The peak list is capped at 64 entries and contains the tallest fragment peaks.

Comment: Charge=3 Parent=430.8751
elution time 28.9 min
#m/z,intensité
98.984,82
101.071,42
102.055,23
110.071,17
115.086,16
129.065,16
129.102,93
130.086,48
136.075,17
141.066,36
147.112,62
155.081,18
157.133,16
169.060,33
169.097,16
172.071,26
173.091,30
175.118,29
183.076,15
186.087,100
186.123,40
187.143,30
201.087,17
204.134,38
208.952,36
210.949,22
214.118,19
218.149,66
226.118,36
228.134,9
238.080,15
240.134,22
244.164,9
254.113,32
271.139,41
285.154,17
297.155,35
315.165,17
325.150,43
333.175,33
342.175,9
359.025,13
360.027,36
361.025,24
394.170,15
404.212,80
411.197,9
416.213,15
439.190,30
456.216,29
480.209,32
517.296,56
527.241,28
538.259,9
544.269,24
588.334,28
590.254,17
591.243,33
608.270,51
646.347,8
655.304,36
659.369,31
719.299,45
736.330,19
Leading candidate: ANVGNVQQM(ox)DAK
Confidence in the match: firm
Other candidates: none
Mods: oxidation on M9 | Calculated monoisotopic mass: 1289.6034 Da | Intensity explained: 46% | Protein match: Protein PAL1 (PAL1, Q05518) | Taxon: Saccharomyces cerevisiae | Observed mass: 1289.603 Da | Residues the ladder does not order: A1-N2
Peaks accounted for:
101.071,Q immonium
129.102,y1-H2O
130.086,y1-NH3
147.112,y1
169.060,b2-NH3
186.087,b2
218.149,y2
271.139,int. NVG
285.154,b3
315.165,y3-H2O
325.150,b4-NH3
333.175,y3
342.175,b4
416.213,y4-CH4SO
439.190,b5-NH3
456.216,b5
480.209,y4
538.259,b6-NH3
544.269,y10-H2O(2+)
590.254,y5-H2O
591.243,y5-NH3
608.270,y5
719.299,y6-NH3
736.330,y6
Probably mixed in: EAAAIAEGK/2 at m/z 430.23, with b2 201.087, y2 204.134, y4 404.212, y5 517.296, y6 588.334, y7 659.369

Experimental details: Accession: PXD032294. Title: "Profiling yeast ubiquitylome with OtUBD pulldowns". This sample is of Saccharomyces cerevisiae origin. Recorded for this sample: material: whole cell lysate, affinity pulldown eluate; medium: YPD; time: mid-exponential phase. Proteins were subjected to digestion with trypsin. Instrument of acquisition: Q Exactive.